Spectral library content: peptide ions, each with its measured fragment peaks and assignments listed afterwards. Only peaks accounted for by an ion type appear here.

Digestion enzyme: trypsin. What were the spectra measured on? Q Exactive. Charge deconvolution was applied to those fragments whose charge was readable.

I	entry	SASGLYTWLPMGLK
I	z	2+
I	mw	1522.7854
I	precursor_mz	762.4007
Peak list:
[129.10 150] = y1-18
[130.09 93] = y1-17
[131.08 226] = a2
[136.07 443] = Imm-Y
[145.06 32] = internal SG
[147.11 153] = y1
[159.08 258] = b2
[159.09 178] = Imm-W
[183.15 32] = internal LP-28
[211.14 31] = internal LP
[228.10 52] = b3-18
[240.13 56] = internal SGL-18
[246.11 39] = b3
[258.14 134] = internal SGL
[285.12 419] = b4-18
[303.13 74] = b4
[317.22 155] = y3
[388.22 106] = a5
[398.20 215] = b5-18
[416.21 115] = b5
[448.26 41] = y4
[545.31 999] = y5
[658.39 232] = y6
[844.47 170] = y7
[945.52 286] = y8
[1108.58 252] = y9
Assignment confidence: 0.99